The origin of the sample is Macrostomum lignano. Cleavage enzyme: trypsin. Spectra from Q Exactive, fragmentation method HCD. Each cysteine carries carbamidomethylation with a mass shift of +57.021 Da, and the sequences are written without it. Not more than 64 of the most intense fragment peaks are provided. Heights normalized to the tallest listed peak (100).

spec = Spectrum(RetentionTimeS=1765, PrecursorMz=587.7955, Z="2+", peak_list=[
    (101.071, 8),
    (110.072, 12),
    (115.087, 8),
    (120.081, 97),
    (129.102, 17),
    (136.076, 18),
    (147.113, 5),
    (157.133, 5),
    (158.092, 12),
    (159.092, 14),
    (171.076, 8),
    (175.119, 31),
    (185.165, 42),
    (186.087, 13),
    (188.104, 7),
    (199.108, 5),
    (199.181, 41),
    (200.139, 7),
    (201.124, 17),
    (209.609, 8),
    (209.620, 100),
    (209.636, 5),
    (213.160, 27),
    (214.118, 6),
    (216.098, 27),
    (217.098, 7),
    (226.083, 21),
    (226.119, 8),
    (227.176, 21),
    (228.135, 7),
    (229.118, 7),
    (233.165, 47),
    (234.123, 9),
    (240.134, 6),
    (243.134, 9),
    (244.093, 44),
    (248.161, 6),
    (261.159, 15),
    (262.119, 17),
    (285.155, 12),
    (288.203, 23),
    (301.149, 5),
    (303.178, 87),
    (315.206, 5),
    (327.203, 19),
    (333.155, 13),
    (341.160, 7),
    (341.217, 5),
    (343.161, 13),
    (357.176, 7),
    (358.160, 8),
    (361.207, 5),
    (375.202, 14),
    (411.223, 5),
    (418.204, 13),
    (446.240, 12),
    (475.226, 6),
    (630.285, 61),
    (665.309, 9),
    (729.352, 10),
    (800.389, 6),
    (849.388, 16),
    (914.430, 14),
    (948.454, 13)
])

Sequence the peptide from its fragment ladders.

In neutral form, the 2+ precursor at m/z 587.7955 has a mass of 1173.576 Da.

y ions in order from the C-terminus, measured from water plus a proton (19.018):
y1 175.119: +156.101 = R
y2 303.178: +128.059 = Q
y3 418.204: +115.026 = D
y5 630.285: +212.081 = a gap, perhaps D + P
y6 729.352: +99.067 = V
y7 800.389: +71.037 = A
y8 914.430: +114.041 = N
The last y ion falls 260.15 short of MH+, which corresponds to a gap, perhaps F + L/I

Take a proton (1.007) as the start and read the b series from the N-terminus:
b2 261.159: +260.152 = a gap, perhaps F + L/I
b3 375.202: +114.043 = N
b4 446.240: +71.038 = A

So far the sequence reads [gap 260.152]NAV[gap 212.081]DQR, with masses in place of the unread parts.

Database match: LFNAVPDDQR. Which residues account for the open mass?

LF weighs 260.152, for the gap of 260.152.
PD weighs 212.080, for the gap of 212.081.
Total: 1173.578 Da calculated, 1173.576 Da from the precursor.

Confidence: 0.99
Matched peaks: 101.071: imm. Q | 120.081: imm. F | 158.092: y1-NH3 | 175.119: y1 | 233.165: a2 | 261.159: b2 | 285.155: int(NAV) | 303.178: y2 | 333.155: int(FNA) | 375.202: b3 | 418.204: y3 | 446.240: b4 | 630.285: y5 | 729.352: y6 | 800.389: y7 | 914.430: y8